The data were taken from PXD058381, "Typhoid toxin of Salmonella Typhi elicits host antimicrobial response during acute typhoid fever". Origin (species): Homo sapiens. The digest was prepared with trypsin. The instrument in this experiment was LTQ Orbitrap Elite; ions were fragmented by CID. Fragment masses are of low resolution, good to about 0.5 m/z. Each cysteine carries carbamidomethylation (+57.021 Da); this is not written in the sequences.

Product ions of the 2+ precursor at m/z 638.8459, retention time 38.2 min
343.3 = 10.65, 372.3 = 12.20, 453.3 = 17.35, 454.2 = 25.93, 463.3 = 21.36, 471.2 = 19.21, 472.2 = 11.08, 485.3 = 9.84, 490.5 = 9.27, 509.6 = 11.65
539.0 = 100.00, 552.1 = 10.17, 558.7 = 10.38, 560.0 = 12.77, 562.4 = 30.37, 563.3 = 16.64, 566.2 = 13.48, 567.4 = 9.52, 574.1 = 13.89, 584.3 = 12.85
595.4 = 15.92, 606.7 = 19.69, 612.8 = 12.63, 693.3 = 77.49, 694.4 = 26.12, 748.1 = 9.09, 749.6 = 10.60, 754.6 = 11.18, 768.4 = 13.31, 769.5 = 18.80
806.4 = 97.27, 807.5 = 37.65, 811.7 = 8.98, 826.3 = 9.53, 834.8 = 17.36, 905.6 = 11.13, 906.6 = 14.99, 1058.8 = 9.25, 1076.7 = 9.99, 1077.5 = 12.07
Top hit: SLGNVIMVCRK (99%)
Modified residues: only the fixed ones
Bonds covered: 7 of 10
Measured neutral mass: 1275.677 Da
Stretches of unproven order: G3-N4, C9-K11
Peak assignments: b4 at 372.3, b5-H2O or y7(2+) at 453.3, b5-NH3 at 454.2, y3 at 463.3, b5 at 471.2, y9(2+) at 539.0, y4 at 562.4, b6 at 584.3, y10(2+) at 595.4, y5 at 693.3, y5 isotope at 694.4, y6 at 806.4, y6 isotope at 807.5, y7 at 905.6, y9 at 1076.7